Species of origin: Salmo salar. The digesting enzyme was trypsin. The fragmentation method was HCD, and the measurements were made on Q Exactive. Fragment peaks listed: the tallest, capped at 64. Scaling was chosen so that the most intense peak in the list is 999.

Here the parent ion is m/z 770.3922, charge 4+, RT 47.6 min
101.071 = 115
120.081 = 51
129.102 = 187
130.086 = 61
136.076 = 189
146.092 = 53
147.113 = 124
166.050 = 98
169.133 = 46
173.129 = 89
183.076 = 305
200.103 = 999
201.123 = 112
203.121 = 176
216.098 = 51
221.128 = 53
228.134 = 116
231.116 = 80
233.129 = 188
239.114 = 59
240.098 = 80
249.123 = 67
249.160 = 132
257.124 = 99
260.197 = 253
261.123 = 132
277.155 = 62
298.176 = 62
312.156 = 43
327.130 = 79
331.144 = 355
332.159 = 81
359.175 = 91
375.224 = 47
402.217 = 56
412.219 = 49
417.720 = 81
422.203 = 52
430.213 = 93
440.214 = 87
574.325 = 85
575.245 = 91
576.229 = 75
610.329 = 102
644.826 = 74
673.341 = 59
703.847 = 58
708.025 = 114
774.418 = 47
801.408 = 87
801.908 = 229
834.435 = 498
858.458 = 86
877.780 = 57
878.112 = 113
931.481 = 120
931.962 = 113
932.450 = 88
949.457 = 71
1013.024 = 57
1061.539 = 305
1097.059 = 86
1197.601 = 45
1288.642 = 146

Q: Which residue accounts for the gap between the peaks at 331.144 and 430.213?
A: Peak-to-peak difference 99.069; matches valine (V), residue mass 99.068.

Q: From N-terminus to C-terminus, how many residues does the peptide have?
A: 27 residues in total.

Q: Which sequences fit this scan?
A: {"AQMVQQSLAPYAEDLKDKLDPYAQDLK": "99%"}

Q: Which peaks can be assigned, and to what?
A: b2 200.10, y7 834.44, b3 331.14, y18^2 1061.54, b2-NH3 183.08, y2 260.20, imm. Y 136.08, internal-PY-CO 233.13, y1-H2O 129.10, internal-MV-CO 203.12, b12 1288.64, internal-PY 261.12, y1 147.11, y16^2 931.48, internal-VQ 228.13, imm. Q 101.07, y18^3 708.03, internal-SL 201.12, internal-QQ 257.12, b4 430.21, internal-QMV 359.18, internal-PYAQD 575.25, internal-SL-CO 173.13, y19^2 1097.06, y5 574.33, y7^2 417.72, internal-APY 332.16, internal-MV 231.12, internal-PYAED 576.23, y11-NH3^2 644.83, y8 949.46, y1-NH3 130.09, a4 402.22, internal-QS 216.10, y3 375.22